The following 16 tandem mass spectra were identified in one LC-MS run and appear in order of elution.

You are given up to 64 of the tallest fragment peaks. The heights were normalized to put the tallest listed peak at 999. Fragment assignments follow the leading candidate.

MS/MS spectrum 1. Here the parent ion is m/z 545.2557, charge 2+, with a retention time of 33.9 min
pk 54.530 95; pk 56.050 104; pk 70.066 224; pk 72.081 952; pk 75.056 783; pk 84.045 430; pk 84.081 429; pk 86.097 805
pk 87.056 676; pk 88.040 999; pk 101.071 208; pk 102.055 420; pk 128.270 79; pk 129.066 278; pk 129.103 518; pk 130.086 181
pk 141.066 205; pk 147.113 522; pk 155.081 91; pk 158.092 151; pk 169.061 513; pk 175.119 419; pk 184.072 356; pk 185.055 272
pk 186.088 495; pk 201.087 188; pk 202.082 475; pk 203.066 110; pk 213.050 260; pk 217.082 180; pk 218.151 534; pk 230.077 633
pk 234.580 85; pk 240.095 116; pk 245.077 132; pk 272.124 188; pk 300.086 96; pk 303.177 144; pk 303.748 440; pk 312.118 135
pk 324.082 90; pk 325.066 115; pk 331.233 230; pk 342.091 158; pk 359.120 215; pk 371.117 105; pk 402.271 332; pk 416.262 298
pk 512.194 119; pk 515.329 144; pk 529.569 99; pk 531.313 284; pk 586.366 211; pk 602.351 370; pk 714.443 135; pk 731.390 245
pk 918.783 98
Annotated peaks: Imm-E-H2O (84.045), Imm-K-NH3 (84.081), Imm-L/I (86.097), a1+ (87.056), Imm-D (88.040), Imm-E (102.055), y1-H2O+ (129.103), y1-NH3+ (130.086), y1+ (147.113), a2+ (202.082), b2-NH3+ (213.050), y2+ (218.151), b2+ (230.077), int. AEA (272.124), y3+ (331.233), b3-NH3+ (342.091), b3+ (359.120), y4+ (402.271), y5+ (531.313), y6+ (602.351), y7+ (731.390)
Leading candidate: NDEEAEALAK, near certain, 99%

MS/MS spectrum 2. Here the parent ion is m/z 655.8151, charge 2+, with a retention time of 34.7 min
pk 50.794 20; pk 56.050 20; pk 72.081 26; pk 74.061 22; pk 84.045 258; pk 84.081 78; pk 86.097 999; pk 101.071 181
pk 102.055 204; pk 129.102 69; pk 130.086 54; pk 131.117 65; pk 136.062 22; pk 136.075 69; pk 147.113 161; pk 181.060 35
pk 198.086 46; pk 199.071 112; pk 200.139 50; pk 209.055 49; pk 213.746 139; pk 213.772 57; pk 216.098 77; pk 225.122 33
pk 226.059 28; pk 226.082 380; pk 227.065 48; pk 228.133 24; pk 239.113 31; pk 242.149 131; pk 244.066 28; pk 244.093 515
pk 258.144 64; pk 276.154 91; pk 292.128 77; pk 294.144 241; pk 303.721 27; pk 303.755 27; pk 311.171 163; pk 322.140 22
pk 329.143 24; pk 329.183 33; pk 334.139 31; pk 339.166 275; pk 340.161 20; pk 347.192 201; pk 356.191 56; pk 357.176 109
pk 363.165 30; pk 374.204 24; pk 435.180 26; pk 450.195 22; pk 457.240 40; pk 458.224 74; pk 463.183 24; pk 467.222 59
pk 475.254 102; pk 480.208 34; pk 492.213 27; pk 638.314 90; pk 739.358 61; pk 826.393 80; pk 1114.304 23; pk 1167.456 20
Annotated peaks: Imm-T (74.061), Imm-E-H2O (84.045), Imm-K-NH3 (84.081), Imm-L/I (86.097), Imm-Q (101.071), a1+ (102.055), y1-H2O+ (129.102), y1-NH3+ (130.086), Imm-Y (136.075), y1+ (147.113), int. NL-CO (200.139), a2+ (216.098), b2-H2O+ (226.082), b2-NH3+ (227.065), int. NL (228.133), int. LQ (242.149), b2+ (244.093), y2-H2O+ (258.144), y2+ (276.154), int. YQ (292.128), int. QAE (329.143), a3+ (329.183), b3-H2O+ (339.166), y3+ (347.192), int. NLQ (356.191), b3+ (357.176), int. YQA (363.165), y4-H2O+ (457.240), y4-NH3+ (458.224), b4-H2O+ (467.222), y4+ (475.254), int. QSTY (480.208), y5+ (638.314), y6+ (739.358), y7+ (826.393)
Leading candidate: ENLQSTYQAEK, near certain, 99%

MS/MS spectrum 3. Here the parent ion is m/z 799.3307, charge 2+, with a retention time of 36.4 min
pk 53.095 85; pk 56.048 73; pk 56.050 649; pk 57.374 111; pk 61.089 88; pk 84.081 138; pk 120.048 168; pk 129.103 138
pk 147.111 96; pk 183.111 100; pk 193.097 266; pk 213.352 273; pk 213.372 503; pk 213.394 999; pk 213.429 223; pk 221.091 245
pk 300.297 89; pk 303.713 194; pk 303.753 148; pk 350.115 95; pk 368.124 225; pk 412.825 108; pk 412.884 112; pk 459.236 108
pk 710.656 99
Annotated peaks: Imm-K-NH3 (84.081), y1-H2O+ (129.103), y1+ (147.111), a2+ (193.097), b2+ (221.091), b3-H2O+ (350.115), b3+ (368.124)
Leading candidate: GYM(+15.99)SQYM(+15.99)VTDNEK, very likely, 90%

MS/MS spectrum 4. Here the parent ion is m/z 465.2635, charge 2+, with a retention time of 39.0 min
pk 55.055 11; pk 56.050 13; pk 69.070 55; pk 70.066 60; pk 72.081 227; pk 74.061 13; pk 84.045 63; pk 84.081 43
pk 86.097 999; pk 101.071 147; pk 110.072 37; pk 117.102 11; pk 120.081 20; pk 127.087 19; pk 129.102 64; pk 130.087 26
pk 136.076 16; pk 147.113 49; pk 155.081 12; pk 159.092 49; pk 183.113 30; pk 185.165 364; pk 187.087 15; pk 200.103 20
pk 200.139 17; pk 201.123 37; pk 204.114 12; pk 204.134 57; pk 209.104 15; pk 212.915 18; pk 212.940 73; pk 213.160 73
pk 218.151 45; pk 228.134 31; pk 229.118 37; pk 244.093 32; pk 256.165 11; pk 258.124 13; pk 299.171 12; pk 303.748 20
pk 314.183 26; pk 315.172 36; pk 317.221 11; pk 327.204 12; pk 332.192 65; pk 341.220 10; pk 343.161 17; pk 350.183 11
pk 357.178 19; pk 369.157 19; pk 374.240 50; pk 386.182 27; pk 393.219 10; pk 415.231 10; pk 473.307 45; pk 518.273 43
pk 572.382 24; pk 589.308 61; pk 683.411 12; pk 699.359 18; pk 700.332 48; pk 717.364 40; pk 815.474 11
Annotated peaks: Imm-V (72.081), Imm-Q-NH3 (84.045), Imm-K-NH3 (84.081), Imm-L/I (86.097), Imm-Q (101.071), y1-H2O+ (129.102), y1-NH3+ (130.087), y1+ (147.113), Imm-W (159.092), a2+ (185.165), int. QA (200.103), int. VQ-CO (200.139), y2+ (204.134), b2+ (213.160), int. VQ (228.134), int. AW (258.124), int. VQA (299.171), y3-H2O+ (314.183), y3-NH3+ (315.172), y3+ (332.192), b3+ (341.220), int. QAW (386.182), y4+ (518.273), y5+ (589.308), y6-NH3+ (700.332), y6+ (717.364)
Leading candidate: IVQAWQGK, near certain, 99%
Further peaks fit a co-eluting peptide: IDQVVGVAK/2 at m/z 464.78, with y2+ (218.151), b2+ (229.118), y3+ (317.221), b3+ (357.178), y4+ (374.240), y5+ (473.307)

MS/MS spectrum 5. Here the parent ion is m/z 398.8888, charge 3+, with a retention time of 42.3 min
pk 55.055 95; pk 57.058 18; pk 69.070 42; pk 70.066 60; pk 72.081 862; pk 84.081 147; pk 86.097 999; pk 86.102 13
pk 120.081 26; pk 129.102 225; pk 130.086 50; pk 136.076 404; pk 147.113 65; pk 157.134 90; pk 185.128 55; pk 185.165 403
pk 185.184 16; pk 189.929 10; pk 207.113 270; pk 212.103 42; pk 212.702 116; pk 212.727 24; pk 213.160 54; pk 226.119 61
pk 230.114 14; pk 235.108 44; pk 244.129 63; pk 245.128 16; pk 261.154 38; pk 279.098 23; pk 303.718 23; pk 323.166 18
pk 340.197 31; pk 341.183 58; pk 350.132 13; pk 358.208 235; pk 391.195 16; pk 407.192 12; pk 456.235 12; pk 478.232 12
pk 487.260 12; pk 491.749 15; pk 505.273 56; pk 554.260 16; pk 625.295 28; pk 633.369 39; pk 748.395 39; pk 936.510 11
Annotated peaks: Imm-P (70.066), Imm-V (72.081), Imm-K-NH3 (84.081), Imm-L/I (86.097), Imm-F (120.081), y1-H2O+ (129.102), y1-NH3+ (130.086), Imm-Y (136.076), y1+ (147.113), int. IA-CO (157.134), int. IA (185.128), a2+ (185.165), int. AY-CO (207.113), int. PN (212.103), b2+ (213.160), int. AY (235.108), y2-NH3+ (244.129), int. FP (245.128), y2+ (261.154), int. YD (279.098), y3-H2O+ (340.197), y3-NH3+ (341.183), int. AYD (350.132), y3+ (358.208), int. DKF (391.195), int. YDK (407.192), y7++ (456.235), y8++ (491.749), y4+ (505.273), int. YDKF (554.260), y5+ (633.369), y6+ (748.395)
Leading candidate: VIAYDKFPNK, near certain, 99%

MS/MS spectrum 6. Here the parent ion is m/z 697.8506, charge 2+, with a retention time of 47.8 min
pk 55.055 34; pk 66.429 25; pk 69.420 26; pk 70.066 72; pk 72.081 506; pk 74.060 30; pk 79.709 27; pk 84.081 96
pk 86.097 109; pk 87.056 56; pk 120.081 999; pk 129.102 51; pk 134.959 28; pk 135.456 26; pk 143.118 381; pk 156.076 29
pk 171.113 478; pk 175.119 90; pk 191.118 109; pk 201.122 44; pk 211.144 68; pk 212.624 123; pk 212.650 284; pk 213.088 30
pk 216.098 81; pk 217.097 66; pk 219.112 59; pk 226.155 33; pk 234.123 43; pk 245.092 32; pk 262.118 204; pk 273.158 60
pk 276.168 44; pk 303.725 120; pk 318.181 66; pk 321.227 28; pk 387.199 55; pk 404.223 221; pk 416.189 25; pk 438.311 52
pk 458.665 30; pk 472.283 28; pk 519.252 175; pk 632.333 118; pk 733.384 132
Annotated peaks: Imm-V (72.081), Imm-T (74.060), Imm-L/I (86.097), Imm-N (87.056), Imm-F (120.081), a2+ (143.118), b2+ (171.113), y1+ (175.119), int. AF-CO (191.118), int. NT (216.098), int. AF (219.112), int. FN-CO (234.123), int. FN (262.118), y2+ (276.168), b3+ (318.181), y3-NH3+ (387.199), y3+ (404.223), y4+ (519.252), y5+ (632.333), y6+ (733.384)
Leading candidate: VAFNTETLDQTR, near certain, 99%

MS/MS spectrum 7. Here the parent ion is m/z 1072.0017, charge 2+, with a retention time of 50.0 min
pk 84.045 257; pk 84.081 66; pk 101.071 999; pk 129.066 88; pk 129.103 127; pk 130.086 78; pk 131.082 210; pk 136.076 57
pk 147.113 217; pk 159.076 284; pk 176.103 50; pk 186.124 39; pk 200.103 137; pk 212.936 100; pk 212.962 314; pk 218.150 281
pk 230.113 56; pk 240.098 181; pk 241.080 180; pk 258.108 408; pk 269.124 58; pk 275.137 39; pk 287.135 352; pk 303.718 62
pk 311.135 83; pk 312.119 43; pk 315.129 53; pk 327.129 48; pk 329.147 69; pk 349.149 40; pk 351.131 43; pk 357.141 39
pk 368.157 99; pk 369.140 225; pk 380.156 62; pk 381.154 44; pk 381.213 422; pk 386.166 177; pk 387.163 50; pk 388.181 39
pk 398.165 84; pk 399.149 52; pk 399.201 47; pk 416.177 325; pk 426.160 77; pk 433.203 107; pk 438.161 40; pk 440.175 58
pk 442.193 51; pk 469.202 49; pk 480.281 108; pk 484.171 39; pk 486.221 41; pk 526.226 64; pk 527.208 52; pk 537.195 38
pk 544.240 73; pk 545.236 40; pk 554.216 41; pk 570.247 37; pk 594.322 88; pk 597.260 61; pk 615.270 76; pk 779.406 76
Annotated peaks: Imm-E-H2O (84.045), Imm-K-NH3 (84.081), Imm-Q (101.071), y1-H2O+ (129.103), y1-NH3+ (130.086), a2+ (131.082), Imm-Y (136.076), y1+ (147.113), b2+ (159.076), y2+ (218.150), int. ADA (258.108), b3-H2O+ (269.124), b3+ (287.135), int. AQE-H2O (311.135), int. QAD (315.129), int. AQE (329.147), int. YGQ (349.149), int. QEQ-H2O (368.157), y3+ (381.213), int. QEQ (386.166), a4+ (388.181), b4-H2O+ (398.165), b4-NH3+ (399.149), int. GQNV (399.201), b4+ (416.177), y4+ (480.281), b5-H2O+ (526.226), b5-NH3+ (527.208), b5+ (544.240), y5+ (594.322), b6-H2O+ (597.260), b6+ (615.270), y7+ (779.406)
Leading candidate: SAQEQADADLATYGQNVYAK, near certain, 99%

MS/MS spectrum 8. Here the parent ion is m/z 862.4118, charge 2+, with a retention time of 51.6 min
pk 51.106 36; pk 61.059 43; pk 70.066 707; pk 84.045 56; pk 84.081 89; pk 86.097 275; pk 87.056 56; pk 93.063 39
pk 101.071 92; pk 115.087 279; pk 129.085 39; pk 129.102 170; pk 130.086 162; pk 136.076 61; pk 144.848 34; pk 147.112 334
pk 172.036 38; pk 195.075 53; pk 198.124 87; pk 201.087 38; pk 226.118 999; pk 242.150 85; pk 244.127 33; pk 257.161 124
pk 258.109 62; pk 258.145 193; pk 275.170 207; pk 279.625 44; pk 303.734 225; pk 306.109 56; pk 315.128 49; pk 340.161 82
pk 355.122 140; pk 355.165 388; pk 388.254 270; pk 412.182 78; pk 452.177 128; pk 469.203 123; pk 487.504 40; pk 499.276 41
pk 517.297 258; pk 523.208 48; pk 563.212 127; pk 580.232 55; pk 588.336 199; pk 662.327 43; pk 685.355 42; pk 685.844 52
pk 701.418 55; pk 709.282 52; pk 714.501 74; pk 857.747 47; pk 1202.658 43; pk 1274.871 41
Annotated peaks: Imm-P (70.066), a1+ (84.045), Imm-K-NH3 (84.081), Imm-L/I (86.097), Imm-N (87.056), Imm-Q (101.071), y1-H2O+ (129.102), y1-NH3+ (130.086), y1+ (147.112), int. PQ-CO (198.124), int. AE (201.087), int. PQ (226.118), int. LQ (242.150), y2-H2O+ (257.161), int. QE (258.109), y2-NH3+ (258.145), y2+ (275.170), int. QEG (315.128), int. NPQ (340.161), b3+ (355.122), y3+ (388.254), int. PQEG (412.182), b4+ (452.177), int. ENPQ (469.203), y9-H2O++ (499.276), y4+ (517.297), b5-NH3+ (563.212), b5+ (580.232), y5+ (588.336), y12++ (685.355), y6+ (701.418), b6+ (709.282)
Leading candidate: (-17.03)-QENPQEGQELAELQK, near certain, 99%

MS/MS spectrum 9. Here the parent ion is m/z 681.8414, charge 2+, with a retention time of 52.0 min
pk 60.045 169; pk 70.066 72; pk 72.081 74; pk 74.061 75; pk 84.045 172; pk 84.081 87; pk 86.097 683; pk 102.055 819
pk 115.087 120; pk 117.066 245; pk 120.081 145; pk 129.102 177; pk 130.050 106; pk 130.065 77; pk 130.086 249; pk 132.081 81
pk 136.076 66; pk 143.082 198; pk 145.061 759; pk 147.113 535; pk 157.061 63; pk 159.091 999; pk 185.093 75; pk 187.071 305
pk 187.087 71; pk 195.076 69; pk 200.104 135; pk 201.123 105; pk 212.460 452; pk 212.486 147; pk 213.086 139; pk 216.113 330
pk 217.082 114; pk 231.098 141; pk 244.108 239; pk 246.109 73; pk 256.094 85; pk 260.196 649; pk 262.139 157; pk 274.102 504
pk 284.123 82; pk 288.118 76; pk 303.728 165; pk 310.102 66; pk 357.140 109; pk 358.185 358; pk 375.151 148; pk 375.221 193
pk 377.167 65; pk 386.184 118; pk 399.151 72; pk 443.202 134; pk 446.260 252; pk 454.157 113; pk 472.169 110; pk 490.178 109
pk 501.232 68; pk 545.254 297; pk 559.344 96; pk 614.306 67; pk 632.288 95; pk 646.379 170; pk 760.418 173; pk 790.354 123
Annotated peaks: a1+ (60.045), Imm-T (74.061), Imm-E-H2O (84.045), Imm-K-NH3 (84.081), Imm-L/I (86.097), Imm-E (102.055), a2+ (117.066), y1-H2O+ (129.102), y1-NH3+ (130.086), b2+ (145.061), y1+ (147.113), int. GE (187.071), int. SL (201.123), int. ET-H2O (213.086), int. TD (217.082), int. ET (231.098), a3+ (246.109), b3-H2O+ (256.094), y2+ (260.196), b3+ (274.102), int. GET (288.118), b4-H2O+ (357.140), b4+ (375.151), y3+ (375.221), y4+ (446.260), b5-H2O+ (472.169), b5+ (490.178), y5+ (559.344), y6+ (646.379), y7+ (760.418)
Leading candidate: SGETDLNSLADIK, near certain, 99%
Further peaks fit a co-eluting peptide: AAGWWGTSPADDK/2 at m/z 681.31, with b2+ (143.082), b3+ (200.104), y2+ (262.139), y3+ (377.167), b4+ (386.184), y5+ (545.254), y6+ (632.288), y8+ (790.354)

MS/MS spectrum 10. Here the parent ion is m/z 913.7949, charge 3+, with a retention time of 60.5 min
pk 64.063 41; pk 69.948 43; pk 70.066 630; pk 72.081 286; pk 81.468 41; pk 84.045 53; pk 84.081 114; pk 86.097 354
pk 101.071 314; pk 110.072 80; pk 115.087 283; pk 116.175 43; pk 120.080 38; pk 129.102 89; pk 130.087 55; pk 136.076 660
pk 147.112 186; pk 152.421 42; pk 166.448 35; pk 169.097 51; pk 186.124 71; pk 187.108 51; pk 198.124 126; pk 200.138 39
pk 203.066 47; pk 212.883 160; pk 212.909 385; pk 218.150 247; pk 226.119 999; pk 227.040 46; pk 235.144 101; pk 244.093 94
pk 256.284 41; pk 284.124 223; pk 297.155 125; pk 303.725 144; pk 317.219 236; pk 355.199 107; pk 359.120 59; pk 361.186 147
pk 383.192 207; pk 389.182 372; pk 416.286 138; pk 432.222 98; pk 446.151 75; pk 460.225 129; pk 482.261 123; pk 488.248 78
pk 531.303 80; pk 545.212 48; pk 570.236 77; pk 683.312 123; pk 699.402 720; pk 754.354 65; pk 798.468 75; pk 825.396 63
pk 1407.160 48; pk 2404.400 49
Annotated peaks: Imm-P (70.066), Imm-V (72.081), Imm-Q-NH3 (84.045), Imm-K-NH3 (84.081), Imm-L/I (86.097), Imm-Q (101.071), Imm-H (110.072), y1-H2O+ (129.102), y1-NH3+ (130.087), Imm-Y (136.076), y1+ (147.112), int. AP (169.097), a2+ (187.108), int. PQ-CO (198.124), y2-H2O+ (200.138), int. SD (203.066), y2+ (218.150), int. PQ (226.119), int. DQ (244.093), int. PAD (284.124), int. APQ (297.155), y3+ (317.219), int. DDQ (359.120), int. VPAD (383.192), int. PQY (389.182), y4+ (416.286), int. SDDQ (446.151), int. PADVV (482.261), int. PQYV (488.248), b5+ (570.236), b6+ (683.312), y7+ (699.402), b7+ (754.354), y8+ (798.468), b8+ (825.396)
Leading candidate: DVAM(+15.99)HIAAIAPQYVSDDQVPADVVAK, very likely, 90%

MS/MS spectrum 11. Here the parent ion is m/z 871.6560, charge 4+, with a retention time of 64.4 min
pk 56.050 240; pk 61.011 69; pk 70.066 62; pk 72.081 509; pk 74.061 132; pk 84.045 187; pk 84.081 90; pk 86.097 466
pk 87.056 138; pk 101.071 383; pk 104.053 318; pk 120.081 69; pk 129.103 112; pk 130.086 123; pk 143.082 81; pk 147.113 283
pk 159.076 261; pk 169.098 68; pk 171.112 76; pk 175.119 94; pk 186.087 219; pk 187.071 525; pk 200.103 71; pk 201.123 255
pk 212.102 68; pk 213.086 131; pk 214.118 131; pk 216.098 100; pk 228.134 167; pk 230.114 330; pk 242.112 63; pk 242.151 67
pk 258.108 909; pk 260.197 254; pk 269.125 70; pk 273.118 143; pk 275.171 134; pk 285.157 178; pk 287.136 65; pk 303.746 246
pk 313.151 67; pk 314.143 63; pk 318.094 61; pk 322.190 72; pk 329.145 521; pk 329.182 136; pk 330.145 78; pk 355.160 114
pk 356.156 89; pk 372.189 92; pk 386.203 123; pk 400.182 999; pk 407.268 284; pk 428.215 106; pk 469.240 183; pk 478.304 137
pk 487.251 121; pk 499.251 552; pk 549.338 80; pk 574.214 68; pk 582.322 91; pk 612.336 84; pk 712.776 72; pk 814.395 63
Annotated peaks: Imm-V (72.081), y1++ (74.061), Imm-Q-NH3 (84.045), Imm-K-NH3 (84.081), Imm-L/I (86.097), Imm-N (87.056), Imm-Q (101.071), Imm-M (104.053), Imm-F (120.081), y1-H2O+ (129.103), y1-NH3+ (130.086), int. AA (143.082), y1+ (147.113), a2+ (159.076), int. AV (171.112), int. AN (186.087), b2+ (187.071), int. AQ (200.103), int. VT (201.123), int. AAA (214.118), int. TN (216.098), int. QV (228.134), a3+ (230.114), int. AAV (242.151), b3+ (258.108), y2+ (260.197), y5++ (275.171), int. VQG (285.157), int. DSD (318.094), b4+ (329.145), int. QVT (329.182), a5+ (372.189), b5+ (400.182), y3+ (407.268), y4+ (478.304), b6+ (499.251), y5+ (549.338), b7+ (612.336), b9+ (814.395)
Leading candidate: DAAAAVIDSDANAQVTQVQGMTNMSSDDQAAFLK, very likely, 90%

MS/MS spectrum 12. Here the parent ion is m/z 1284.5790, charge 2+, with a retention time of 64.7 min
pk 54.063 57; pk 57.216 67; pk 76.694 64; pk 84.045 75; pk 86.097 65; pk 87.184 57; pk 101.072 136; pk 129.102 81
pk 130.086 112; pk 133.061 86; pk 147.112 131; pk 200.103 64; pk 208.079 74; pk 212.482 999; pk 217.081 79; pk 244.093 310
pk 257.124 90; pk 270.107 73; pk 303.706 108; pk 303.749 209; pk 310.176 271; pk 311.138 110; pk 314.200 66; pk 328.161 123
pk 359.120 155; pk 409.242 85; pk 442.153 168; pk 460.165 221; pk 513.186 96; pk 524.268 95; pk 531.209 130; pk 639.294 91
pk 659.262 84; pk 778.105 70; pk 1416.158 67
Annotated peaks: Imm-Q-NH3 (84.045), Imm-L/I (86.097), Imm-Q (101.072), y1-H2O+ (129.102), y1-NH3+ (130.086), y1+ (147.112), int. AQ (200.103), int. DT (217.081), b2+ (244.093), int. QQ (257.124), y2+ (310.176), int. AQQ (328.161), b3+ (359.120), y3+ (409.242), b4-H2O+ (442.153), b4+ (460.165), b5-H2O+ (513.186), y4+ (524.268), b5+ (531.209), y5+ (639.294), b6+ (659.262)
Leading candidate: DQDTAQQAIDALNNGTSWDDVYK, very likely, 90%

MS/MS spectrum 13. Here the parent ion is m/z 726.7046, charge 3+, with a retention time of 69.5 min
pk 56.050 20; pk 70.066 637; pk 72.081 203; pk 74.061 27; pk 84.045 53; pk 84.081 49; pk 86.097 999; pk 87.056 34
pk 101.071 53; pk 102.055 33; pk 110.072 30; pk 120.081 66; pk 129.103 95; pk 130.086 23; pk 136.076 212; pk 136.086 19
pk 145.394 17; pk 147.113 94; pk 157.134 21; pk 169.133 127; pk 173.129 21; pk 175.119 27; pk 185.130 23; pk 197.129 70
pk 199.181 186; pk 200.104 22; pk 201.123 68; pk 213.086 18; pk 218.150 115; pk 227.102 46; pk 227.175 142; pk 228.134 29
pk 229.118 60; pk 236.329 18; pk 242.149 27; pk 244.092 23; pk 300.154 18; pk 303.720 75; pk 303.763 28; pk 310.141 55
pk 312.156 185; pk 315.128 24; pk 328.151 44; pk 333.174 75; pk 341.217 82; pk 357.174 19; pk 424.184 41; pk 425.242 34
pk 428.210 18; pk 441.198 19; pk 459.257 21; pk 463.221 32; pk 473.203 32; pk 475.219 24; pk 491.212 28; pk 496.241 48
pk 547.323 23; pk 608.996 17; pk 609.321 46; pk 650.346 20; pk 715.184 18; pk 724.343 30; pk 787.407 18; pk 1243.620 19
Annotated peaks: Imm-P (70.066), Imm-V (72.081), y1++ (74.061), Imm-E-H2O (84.045), Imm-K-NH3 (84.081), Imm-L/I (86.097), Imm-N (87.056), Imm-Q (101.071), Imm-E (102.055), y1-H2O+ (129.103), y1-NH3+ (130.086), Imm-Y (136.076), y1+ (147.113), int. LA-CO (157.134), int. PV-CO (169.133), int. LA (185.130), int. PV (197.129), a2+ (199.181), int. AQ (200.104), y2-NH3+ (201.123), y2+ (218.150), int. PE (227.102), b2+ (227.175), int. LN (228.134), int. DL (229.118), int. QD (244.092), int. DLA (300.154), int. PET-H2O (310.141), int. PVD (312.156), int. AQD (315.128), int. PET (328.151), y3+ (333.174), b3+ (341.217), int. QDL (357.174), int. PVDL (425.242), int. DLAQ (428.210), int. LYDA (463.221), int. YPVD (475.219), int. PETY (491.212), y4+ (496.241), y5+ (609.321), b6-H2O+ (650.346), y6+ (724.343)
Leading candidate: ILNPETYPVDLAQDLYDAK, very likely, 90%

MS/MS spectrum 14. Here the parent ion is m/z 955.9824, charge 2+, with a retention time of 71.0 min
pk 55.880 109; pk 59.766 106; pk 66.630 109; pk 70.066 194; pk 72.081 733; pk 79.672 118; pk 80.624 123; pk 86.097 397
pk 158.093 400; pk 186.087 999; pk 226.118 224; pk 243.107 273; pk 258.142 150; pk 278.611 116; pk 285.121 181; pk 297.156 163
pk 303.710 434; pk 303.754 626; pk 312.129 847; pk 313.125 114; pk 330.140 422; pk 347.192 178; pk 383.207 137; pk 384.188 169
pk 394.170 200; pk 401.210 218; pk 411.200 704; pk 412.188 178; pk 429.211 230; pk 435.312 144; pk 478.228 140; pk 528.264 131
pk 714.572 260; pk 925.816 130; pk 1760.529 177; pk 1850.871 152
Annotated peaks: Imm-V (72.081), Imm-L/I (86.097), a2+ (158.093), b2+ (186.087), b3+ (243.107), y2-H2O+ (258.142), b4-H2O+ (312.129), b4+ (330.140), y3+ (347.192), a5+ (401.210), b5-H2O+ (411.200), b5-NH3+ (412.188), b5+ (429.211), y4+ (478.228)
Leading candidate: NAGSVVTLDTLFNTMAEK, very likely, 90%

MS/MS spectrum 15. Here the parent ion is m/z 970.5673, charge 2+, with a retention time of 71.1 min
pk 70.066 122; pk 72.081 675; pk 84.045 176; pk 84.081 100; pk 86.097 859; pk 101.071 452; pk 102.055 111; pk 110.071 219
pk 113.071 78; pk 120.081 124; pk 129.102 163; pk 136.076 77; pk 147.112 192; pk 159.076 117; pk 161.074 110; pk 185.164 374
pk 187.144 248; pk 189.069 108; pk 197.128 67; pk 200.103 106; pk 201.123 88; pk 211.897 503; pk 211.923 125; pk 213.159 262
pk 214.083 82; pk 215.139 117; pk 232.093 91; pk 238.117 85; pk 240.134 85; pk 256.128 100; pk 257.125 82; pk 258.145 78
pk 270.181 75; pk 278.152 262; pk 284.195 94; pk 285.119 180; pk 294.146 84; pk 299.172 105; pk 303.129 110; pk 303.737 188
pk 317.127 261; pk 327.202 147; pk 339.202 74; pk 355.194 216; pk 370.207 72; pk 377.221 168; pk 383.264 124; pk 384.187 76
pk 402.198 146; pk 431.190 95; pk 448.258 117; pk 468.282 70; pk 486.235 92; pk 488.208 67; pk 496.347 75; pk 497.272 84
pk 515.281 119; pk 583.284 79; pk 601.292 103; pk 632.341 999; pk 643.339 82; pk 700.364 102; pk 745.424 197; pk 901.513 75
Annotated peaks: Imm-P (70.066), Imm-V (72.081), Imm-Q-NH3 (84.045), Imm-K-NH3 (84.081), Imm-L/I (86.097), Imm-Q (101.071), y1-H2O+ (129.102), y1+ (147.112), int. SA (159.076), a2+ (185.164), int. AQ (200.103), int. LS (201.123), b2+ (213.159), int. SGS-H2O (214.083), int. SGS (232.093), int. PSA-H2O (238.117), int. LSG-H2O (240.134), int. PSA (256.128), int. AQG (257.125), int. LSG (258.145), int. IGV (270.181), y2+ (278.152), int. GIL (284.195), int. QGI (299.172), int. SGSA (303.129), b4-H2O+ (339.202), int. PSAV (355.194), int. AQGI (370.207), y3+ (377.221), int. LIGV (383.264), y4+ (448.258), int. PSAVM (486.235), b6-H2O+ (497.272), b6+ (515.281), y6+ (632.341), b7+ (643.339), b8+ (700.364), y7+ (745.424), y9+ (901.513)
Leading candidate: VLSGSAQGILIGVLPSAVMK, near certain, 99%

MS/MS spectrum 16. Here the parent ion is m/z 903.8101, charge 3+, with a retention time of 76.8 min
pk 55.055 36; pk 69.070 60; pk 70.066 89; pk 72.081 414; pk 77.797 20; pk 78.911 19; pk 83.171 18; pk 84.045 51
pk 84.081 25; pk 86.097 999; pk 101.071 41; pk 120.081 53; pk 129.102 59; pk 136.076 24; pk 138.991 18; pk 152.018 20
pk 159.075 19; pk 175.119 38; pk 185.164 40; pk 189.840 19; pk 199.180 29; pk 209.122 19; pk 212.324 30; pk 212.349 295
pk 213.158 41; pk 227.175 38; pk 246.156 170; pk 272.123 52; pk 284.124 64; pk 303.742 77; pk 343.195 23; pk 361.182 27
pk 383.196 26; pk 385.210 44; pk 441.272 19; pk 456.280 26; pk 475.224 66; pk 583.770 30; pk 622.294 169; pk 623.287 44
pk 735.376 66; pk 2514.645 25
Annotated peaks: Imm-P (70.066), Imm-V (72.081), Imm-E-H2O (84.045), Imm-L/I (86.097), Imm-F (120.081), y1+ (175.119), int. VI-CO (185.164), int. II-CO (199.180), int. VI (213.158), int. II (227.175), y2+ (246.156), int. VDG (272.123), int. PAD (284.124), y3+ (361.182), int. IVDG (385.210), int. DVII (441.272), y4+ (475.224), b11++ (583.770), y5+ (622.294), y6+ (735.376)
Leading candidate: SSETVHIEPADVIIVDGVLLFNDAR, very likely, 90%

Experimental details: The sample was prepared from Fructobacillus tropaeoli. Sample conditions: strain: CRL 2034; material: cell-free extract; medium: MRSf; time: 24 h growth; extract: size-exclusion chromatography selenium peak fraction, trypsin digest. The digesting enzyme was trypsin. Fragment spectra were generated by HCD and measured on Q Exactive HF.